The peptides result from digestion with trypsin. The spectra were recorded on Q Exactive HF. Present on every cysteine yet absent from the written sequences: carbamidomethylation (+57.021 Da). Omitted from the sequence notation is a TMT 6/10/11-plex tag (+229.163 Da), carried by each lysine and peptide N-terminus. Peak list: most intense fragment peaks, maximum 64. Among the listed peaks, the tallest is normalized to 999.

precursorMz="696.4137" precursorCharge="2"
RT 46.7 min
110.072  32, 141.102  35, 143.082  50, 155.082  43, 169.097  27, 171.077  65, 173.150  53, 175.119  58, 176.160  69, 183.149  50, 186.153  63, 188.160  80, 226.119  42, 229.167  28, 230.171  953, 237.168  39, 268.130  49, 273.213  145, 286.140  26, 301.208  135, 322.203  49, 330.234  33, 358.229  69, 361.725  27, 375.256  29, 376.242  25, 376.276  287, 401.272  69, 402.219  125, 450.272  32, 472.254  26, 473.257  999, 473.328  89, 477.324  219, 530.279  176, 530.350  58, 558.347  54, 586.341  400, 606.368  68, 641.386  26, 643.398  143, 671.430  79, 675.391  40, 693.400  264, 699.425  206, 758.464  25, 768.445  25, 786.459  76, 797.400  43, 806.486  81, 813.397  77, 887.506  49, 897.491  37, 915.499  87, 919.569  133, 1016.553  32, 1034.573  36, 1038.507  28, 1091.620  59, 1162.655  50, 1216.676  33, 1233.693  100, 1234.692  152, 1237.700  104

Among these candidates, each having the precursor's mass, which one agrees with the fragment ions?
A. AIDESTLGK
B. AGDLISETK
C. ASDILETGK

The answer is AGDLISETK, option B. Matches among the b and y ions: 4 for A, 15 for B and 4 for C.

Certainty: secure, 99%
Peak annotations: b3 at 473.26, whole tag at 230.17, b4 at 586.34, y1 at 376.28, y4 at 693.40, y2 at 477.32, b5 at 699.43, a1 at 273.21, b1 at 301.21, y6 at 919.57, b7 at 915.50, y5 at 806.49, a5 at 671.43, b6 at 786.46, b2 at 358.23, y3 at 606.37, y8 at 1091.62, a4 at 558.35, a7 at 887.51, y4-H2O at 675.39, b7-H2O at 897.49, a2 at 330.23, b8 at 1016.55, int. GDL at 286.14, b6-H2O at 768.45, a6 at 758.46